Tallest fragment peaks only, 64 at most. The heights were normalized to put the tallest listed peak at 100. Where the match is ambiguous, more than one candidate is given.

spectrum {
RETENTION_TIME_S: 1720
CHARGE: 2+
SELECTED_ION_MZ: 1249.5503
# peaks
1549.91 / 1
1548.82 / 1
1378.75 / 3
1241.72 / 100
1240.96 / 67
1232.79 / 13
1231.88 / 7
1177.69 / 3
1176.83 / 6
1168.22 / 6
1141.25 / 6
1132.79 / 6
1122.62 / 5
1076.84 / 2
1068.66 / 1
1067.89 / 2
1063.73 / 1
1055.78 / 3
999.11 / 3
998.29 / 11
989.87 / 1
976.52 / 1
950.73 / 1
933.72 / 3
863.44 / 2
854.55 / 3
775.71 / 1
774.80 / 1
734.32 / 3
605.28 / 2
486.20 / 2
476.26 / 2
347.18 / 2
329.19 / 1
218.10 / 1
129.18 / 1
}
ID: QMEDEKNSFREQLEEEEEAK
Confidence in the match: firm, 99%
PTMs: none
Formula: C102H160N28O43S
Calculated mass: 2497.0915 Da
Precursor mass error: -2.2 ppm
Matched intensity: 38%
Protein match: Myosin-9 (Myh9, Q8VDD5)
Measured neutral mass: 2497.086 Da
Order taken from the database: Q1-E3, K6-Q12, A19-K20
Fragment ions:
y2	218.10
y3-H2O	329.19
y3	347.18
y4	476.26
b4-H2O	486.20
y5	605.28
y6	734.32
y7	863.44
y15(2+)	933.72
y8	976.52
y16(2+)	998.29
y17(2+)	1055.78
b18(2+)	1141.25
precursor-H2O(2+)	1240.96

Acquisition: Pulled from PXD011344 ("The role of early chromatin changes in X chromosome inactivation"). Derived from Mus musculus. Recorded for this sample: strain: TX1072 female embryonic stem cell line or derived clone; material: embryonic stem cell nuclear extract; extract: anti-FLAG immunoprecipitation, on-bead digest. Digestion of the proteins employed trypsin. Instrument used: Orbitrap Fusion. Fragmentation used: HCD. Fragment m/z values are accurate only to about 0.5.